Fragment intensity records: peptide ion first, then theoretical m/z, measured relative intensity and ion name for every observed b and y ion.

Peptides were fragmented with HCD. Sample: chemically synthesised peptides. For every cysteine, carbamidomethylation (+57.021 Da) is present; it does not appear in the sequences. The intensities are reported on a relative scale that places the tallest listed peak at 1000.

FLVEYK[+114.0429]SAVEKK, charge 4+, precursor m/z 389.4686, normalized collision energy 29
<peaks>
147.1128(530) [y1]
252.1630(100) [y4²⁺]
261.1598(800) [b2]
275.2078(660) [y2]
287.6816(40) [y5²⁺]
331.1976(160) [y6²⁺]
360.2282(110) [b3]
404.2504(380) [y3]
452.2665(180) [y7²⁺]
489.2708(90) [b4]
503.3188(470) [y4]
533.7982(370) [y8²⁺]
574.3559(300) [y5]
598.3195(220) [y9²⁺]
647.8537(120) [y10²⁺]
661.3879(1000) [y6]
903.5258(140) [y7]
</peaks>

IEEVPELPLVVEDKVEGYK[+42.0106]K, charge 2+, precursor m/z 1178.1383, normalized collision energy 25
<peaks>
243.1339(150) [b2]
317.2183(60) [y2]
372.1765(410) [b3]
471.2449(250) [b4]
537.3031(60) [y4]
568.2977(10) [b5]
666.3457(40) [y5]
697.3403(80) [b6]
765.4141(20) [y6]
773.4298(100) [y13²⁺]
810.4244(240) [b7]
829.9718(60) [y14²⁺]
893.5091(60) [y7]
943.0195(1000) [y16²⁺]
992.5537(150) [y17²⁺]
1008.5360(30) [y8]
1020.5612(10) [b9]
1057.0750(100) [y18²⁺]
1119.6296(40) [b10]
1137.5786(60) [y9]
1236.6471(130) [y10]
1335.7155(50) [y11]
1448.7996(20) [y12]
1545.8523(490) [y13]
1658.9364(30) [y14]
1885.0317(160) [y16]
</peaks>

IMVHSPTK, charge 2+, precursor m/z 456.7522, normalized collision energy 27
<peaks>
147.1128(110) [y1]
245.1318(460) [b2]
248.1605(40) [y2]
285.1557(130) [y5²⁺]
334.6899(320) [y6²⁺]
344.2002(30) [b3]
345.2133(220) [y3]
400.2102(420) [y7²⁺]
432.2453(310) [y4]
481.2592(70) [b4]
568.2912(70) [b5]
569.3042(490) [y5]
668.3726(1000) [y6]
766.3916(60) [b7]
799.4131(500) [y7]
</peaks>